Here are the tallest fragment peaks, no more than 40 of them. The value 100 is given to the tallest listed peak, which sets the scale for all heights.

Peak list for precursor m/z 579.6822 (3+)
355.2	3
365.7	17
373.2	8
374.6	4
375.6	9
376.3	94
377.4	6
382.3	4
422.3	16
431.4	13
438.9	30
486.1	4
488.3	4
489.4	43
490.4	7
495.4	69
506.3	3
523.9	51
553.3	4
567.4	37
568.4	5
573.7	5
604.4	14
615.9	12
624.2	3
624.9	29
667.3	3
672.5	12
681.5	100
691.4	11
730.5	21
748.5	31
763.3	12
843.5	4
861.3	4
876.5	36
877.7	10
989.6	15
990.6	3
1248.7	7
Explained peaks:
376.3 → y1 +K(tmt)
489.4 → y2 +I
604.4 → y3 +D
691.4 → y4 +S
748.5 → y5 +G
431.4 → y6^2 +L
506.3 → b2 +(tmt)-LY
763.3 → b4 +AW
382.3 → b4^2
876.5 → b5 +L
438.9 → b5^2
989.6 → b6 +L
495.4 → b6^2
523.9 → b7^2 +G
567.4 → b8^2 +S
1248.7 → b9 +D
624.9 → b9^2
681.5 → b10^2 +I
730.5 → y5-H2O
365.7 → y5-H2O^2
843.5 → y6-H2O
422.3 → y6-H2O^2
615.9 → b9-H2O^2
672.5 → b10-H2O^2
573.7 → parent-H2O^3
377.4 → y1 iso1
490.4 → y2 iso1
877.7 → b5 iso1
990.6 → b6 iso1
Peptide call: (tmt)-LYAWLLGSDIK(tmt)
Certainty: very strong
Other candidates: -
Modified residues: a TMT 6/10/11-plex tag on the N-terminus and a TMT 6/10/11-plex tag on K11 | Theoretical neutral mass: 1736.0278 Da | Mass error: -1.8 ppm | Bonds covered: 8 of 10 | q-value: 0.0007 | Measured neutral mass: 1736.025 Da | Stretches of unproven order: L1-Y2, A3-W4

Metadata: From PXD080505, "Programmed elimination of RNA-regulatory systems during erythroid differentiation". Species in the dataset: Homo sapiens and Mus musculus. Recorded for this sample: material: sorted blood reticulocytes; method: TMT multiplexed, SPS-MS3 with FAIMS; fraction: BPRP fraction 02. The protease used was trypsin. Fragmentation = CID. Low-resolution MS/MS; allow 0.5 m/z on fragment masses.